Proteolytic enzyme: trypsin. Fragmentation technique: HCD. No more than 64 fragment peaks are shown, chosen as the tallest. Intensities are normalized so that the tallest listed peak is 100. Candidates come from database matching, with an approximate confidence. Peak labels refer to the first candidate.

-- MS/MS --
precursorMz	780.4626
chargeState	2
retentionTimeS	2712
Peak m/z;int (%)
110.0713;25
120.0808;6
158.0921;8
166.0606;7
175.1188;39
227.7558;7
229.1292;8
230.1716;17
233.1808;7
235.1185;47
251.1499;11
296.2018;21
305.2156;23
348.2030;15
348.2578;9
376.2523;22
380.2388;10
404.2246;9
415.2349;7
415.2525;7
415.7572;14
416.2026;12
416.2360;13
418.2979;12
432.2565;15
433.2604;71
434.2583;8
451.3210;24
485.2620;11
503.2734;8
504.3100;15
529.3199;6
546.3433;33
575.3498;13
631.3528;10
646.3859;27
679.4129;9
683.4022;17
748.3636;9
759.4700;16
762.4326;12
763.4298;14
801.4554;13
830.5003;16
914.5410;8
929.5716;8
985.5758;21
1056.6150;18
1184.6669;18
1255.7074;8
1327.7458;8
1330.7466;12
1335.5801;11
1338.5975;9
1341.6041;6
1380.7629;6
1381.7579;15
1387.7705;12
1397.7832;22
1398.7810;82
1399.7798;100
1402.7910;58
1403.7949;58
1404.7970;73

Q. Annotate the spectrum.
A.
ion	m/z
y1	175.1188
y4	404.2246
y6	631.3528
y8	801.4554
y9	914.5410
y10	985.5758
y11	1056.6150
y12	1184.6669
b1	376.2523
b2	504.3100
b3	575.3498
b4	646.3859
b5	759.4700
b6	830.5003
b7	929.5716
y1-NH3	158.0921
y2-NH3	229.1292
a1	348.2578
tag ion	305.2156

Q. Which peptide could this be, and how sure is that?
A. (tmtpro)-AQAALAVNISAAR, probability 99%